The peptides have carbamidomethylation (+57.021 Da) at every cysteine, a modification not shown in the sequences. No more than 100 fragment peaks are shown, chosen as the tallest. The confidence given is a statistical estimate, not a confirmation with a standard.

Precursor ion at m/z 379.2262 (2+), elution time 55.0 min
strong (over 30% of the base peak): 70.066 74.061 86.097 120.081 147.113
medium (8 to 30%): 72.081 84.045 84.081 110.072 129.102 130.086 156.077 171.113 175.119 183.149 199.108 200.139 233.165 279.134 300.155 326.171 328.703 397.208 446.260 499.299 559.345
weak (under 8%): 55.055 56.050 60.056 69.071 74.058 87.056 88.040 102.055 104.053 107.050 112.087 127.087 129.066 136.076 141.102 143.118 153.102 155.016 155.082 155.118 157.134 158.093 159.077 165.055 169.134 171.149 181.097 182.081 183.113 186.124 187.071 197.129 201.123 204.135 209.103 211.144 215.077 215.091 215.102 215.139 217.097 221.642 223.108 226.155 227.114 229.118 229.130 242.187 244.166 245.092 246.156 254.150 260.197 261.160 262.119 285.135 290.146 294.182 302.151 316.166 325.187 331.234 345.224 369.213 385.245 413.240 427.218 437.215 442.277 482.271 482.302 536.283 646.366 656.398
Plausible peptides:
1) TPLDAIK	99%
Mods: none | Formula: C34H60N8O11 | Theoretical neutral mass: 756.4382 Da | Explained intensity: 59% | Measured neutral mass: 756.438 Da
Fragment assignments: 86.097 (immonium L/I); 70.066 (immonium P); 147.113 (y1); 74.061 (a1); 171.113 (a2); 84.081 (immonium K-17); 129.102 (y1-18); 130.086 (y1-17); 397.208 (PLDA internal); 300.155 (LDA internal); 326.171 (PLD internal); 183.149 (PL-28 internal); 328.703 (y6^2); 559.345 (y5); 199.108 (b2); 446.260 (y4); 331.234 (y3); 229.118 (LD internal); 260.197 (y2); 211.144 (PL internal); 88.040 (immonium D); 181.097 (b2-18); 187.071 (DA internal); 242.187 (y2-18); 159.077 (DA-28 internal); 201.123 (LD-28 internal); 656.398 (y6); 294.182 (b3-18); 413.240 (LDAI internal); 427.218 (b4)

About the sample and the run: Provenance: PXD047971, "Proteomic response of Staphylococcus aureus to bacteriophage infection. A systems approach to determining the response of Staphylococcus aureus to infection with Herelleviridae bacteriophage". Material from Staphylococcus aureus was analysed. Conditions of this sample: strain: SA191REV (sequence type 239); material: cells; medium: LB. Cleavage enzyme: trypsin. Measured on Q Exactive HF.